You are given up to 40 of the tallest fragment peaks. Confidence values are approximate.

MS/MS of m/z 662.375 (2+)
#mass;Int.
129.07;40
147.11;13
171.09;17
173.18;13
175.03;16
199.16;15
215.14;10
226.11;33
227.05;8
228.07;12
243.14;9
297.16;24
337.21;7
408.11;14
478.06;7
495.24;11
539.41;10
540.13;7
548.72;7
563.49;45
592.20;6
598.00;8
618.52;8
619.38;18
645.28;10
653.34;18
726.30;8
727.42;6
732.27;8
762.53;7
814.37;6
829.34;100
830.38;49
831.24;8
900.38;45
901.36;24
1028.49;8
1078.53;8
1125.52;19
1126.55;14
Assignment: PTPKAPSPPLYR (very strong)
Modified residues: none
Formula: C62H98N16O16
Matched intensity: 59%
Observed mass: 1322.735 Da
Assignments:
175.03: y1
645.28: y5
732.27: y6
829.34: y7
900.38: y8
1028.49: y9
1125.52: y10
563.49: y10^2+
199.16: b2
495.24: b5
592.20: b6
478.06: b5-NH3
171.09: a2
653.34: precursor-H2O^2+
830.38: y7 M+1
901.36: y8 M+1
1126.55: y10 M+1

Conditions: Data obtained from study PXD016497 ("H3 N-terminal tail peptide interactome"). Species of origin: Xenopus laevis. Sample details: material: egg extract; extract: biotinylated H3.3 N-terminal tail peptide pull-down, streptavidin beads. Digestion: trypsin. The mass spectrometer used was Orbitrap Fusion, with HCD as the fragmentation method. Fragment tolerance: 0.5 m/z.